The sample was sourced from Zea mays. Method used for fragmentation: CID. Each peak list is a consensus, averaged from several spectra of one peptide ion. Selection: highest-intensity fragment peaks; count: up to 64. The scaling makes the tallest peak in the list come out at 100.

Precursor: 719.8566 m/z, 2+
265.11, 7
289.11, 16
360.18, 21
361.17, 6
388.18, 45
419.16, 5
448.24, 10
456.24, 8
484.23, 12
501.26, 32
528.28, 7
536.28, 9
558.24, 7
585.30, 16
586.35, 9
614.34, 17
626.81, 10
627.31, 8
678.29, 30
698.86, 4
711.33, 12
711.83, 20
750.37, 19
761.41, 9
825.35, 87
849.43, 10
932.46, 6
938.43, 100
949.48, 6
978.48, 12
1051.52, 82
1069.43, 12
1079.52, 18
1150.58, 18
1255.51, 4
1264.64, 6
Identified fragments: y4 = 448.24 | y6 = 678.29 | y7 = 825.35 | y8 = 938.43 | y9 = 1051.52 | y10 = 1150.58 | b3 = 289.11 | b4 = 388.18 | b5 = 501.26 | b6 = 614.34 | b7 = 761.41 | b5-NH3 = 484.23 | a4 = 360.18 | a6 = 586.35 | p-NH3 2+ = 711.33 | p-NH3 2+ M+1 = 711.83
Candidate: SSNVLLFDDDVSK
Reliability: confident, 99%
Modified residues: none
Elemental formula: C62H99N15O24
Cleavages seen: 6 of 12
Order not shown by the fragments: S1-N3, D10-K13